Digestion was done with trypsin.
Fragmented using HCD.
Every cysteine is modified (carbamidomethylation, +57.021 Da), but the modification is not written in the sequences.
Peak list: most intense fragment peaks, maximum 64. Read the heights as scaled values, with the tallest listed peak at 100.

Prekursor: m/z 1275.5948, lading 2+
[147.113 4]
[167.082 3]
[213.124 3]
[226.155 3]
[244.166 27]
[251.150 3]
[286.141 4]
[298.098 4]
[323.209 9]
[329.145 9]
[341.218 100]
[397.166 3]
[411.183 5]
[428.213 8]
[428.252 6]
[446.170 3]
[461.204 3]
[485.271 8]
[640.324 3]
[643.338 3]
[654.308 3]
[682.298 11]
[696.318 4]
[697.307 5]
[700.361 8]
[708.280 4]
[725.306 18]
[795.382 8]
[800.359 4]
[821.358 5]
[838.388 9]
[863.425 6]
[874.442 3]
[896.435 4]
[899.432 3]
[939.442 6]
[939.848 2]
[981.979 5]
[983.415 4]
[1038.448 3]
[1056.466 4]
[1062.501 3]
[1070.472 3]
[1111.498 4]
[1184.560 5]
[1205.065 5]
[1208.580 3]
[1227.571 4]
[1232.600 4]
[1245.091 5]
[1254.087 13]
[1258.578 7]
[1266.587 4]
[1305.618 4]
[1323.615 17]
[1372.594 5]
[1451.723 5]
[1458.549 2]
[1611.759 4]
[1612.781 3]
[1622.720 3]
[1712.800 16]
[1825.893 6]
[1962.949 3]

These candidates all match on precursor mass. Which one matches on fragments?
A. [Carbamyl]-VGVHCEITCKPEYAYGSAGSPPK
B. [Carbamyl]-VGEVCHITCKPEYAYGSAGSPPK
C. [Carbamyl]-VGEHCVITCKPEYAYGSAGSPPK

[Carbamyl]-VGEVCHITCKPEYAYGSAGSPPK, choice B.

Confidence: firm, 99%
Peak identities: [(341.218, "y3"), (244.166, "y2"), (725.306, "b6"), (1323.615, "y13"), (1712.800, "y16"), (323.209, "y3-H2O"), (838.388, "b7"), (329.145, "b3"), (428.213, "b4"), (485.271, "y5"), (700.361, "y8"), (428.252, "y4"), (863.425, "y9"), (939.442, "b8"), (1825.893, "y17"), (411.183, "int. CHI"), (981.979, "y18^2"), (697.307, "a6"), (1451.723, "y14"), (286.141, "int. GEV"), (1266.587, "parent-H2O^2"), (1611.759, "y15"), (298.098, "int. CH"), (1227.571, "b10"), (147.113, "y1"), (800.359, "b13-NH3^2"), (1305.618, "y13-H2O"), (654.308, "b11-NH3^2"), (446.170, "int. GEVC"), (1962.949, "y18"), (1208.580, "y12-H2O"), (397.166, "int. VCH"), (461.204, "int. PEYA"), (226.155, "y2-H2O"), (643.338, "y7"), (251.150, "int. HI")]